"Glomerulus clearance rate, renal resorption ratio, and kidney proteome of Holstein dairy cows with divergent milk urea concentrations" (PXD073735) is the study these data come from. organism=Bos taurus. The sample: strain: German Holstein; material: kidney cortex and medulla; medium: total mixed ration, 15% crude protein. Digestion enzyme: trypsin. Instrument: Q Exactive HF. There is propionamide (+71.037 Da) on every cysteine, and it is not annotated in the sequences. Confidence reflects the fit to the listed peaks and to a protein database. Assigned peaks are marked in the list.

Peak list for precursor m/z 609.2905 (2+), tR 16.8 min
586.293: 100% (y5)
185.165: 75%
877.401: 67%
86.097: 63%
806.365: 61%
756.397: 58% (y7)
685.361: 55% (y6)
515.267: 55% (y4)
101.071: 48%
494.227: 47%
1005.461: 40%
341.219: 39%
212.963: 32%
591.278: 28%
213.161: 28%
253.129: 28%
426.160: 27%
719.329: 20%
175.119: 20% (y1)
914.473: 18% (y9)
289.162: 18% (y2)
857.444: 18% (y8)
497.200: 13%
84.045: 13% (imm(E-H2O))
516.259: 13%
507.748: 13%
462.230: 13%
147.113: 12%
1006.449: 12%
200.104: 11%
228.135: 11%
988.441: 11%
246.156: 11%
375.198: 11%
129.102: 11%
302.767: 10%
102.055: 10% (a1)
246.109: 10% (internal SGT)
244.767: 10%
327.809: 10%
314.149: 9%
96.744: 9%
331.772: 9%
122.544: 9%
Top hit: ESSGTAVAPENR
Posterior probability: 99%
Mods: none | Molecular formula: C48H80N16O21 | Backbone bonds with an ion: 8 of 11 | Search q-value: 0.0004 | Neutral mass: 1216.566 Da | Residues the ladder does not order: E1-S3, P9-E10